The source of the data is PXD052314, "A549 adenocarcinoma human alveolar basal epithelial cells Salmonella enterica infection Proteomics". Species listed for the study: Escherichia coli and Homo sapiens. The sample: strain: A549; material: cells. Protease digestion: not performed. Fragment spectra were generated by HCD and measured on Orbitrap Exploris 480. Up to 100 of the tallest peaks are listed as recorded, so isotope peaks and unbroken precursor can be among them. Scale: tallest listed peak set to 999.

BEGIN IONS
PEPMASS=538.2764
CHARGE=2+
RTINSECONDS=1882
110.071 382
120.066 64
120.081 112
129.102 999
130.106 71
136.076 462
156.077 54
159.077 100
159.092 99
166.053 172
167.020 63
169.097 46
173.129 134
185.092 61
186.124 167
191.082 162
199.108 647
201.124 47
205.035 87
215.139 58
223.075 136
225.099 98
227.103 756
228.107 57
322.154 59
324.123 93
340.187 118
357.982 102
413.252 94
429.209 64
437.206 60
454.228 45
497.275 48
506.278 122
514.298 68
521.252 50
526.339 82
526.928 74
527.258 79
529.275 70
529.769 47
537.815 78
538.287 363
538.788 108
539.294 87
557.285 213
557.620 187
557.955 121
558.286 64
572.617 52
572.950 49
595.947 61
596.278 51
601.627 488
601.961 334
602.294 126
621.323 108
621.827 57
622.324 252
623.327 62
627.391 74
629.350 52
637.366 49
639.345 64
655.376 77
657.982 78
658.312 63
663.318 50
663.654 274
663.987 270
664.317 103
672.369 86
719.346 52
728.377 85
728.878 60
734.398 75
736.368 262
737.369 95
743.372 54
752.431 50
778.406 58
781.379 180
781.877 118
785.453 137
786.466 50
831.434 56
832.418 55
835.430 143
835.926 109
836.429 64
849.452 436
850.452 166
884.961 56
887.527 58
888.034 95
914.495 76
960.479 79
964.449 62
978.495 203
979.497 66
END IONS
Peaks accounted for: 159.077 is y(2)-CH4SO, 166.053 is y(1), 199.108 is a(2), 223.075 is y(2), 227.103 is b(2), 228.107 is b(2) M+1, 324.123 is y(3), 340.187 is b(3), 413.252 is int. LNGK, 437.206 is y(4), 454.228 is b(4), 506.278 is precursor-CH4SO^2, 529.275 is precursor-H2O^2, 529.769 is precursor-NH3^2, 622.324 is y(6), 623.327 is y(6) M+1, 639.345 is b(6), 672.369 is y(7)-CH4SO, 719.346 is y(7)-NH3, 736.368 is y(7), 737.369 is y(7) M+1, 752.431 is b(7), 785.453 is y(8)-CH4SO, 831.434 is y(8)-H2O, 832.418 is y(8)-NH3, 849.452 is y(8), 850.452 is y(8) M+1, 914.495 is y(9)-CH4SO, 960.479 is y(9)-H2O, 978.495 is y(9), 979.497 is y(9) M+1
Interpretation: PELNGKLTGM(+15.99) (firm)
PTMs: oxidation on M10 | Molecular formula: C45H78N12O16S | Precursor error: +0.3 ppm | Explained intensity: 35% | Backbone bonds with an ion: 8 of 9 | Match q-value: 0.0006 | Precursor neutral mass: 1074.538 Da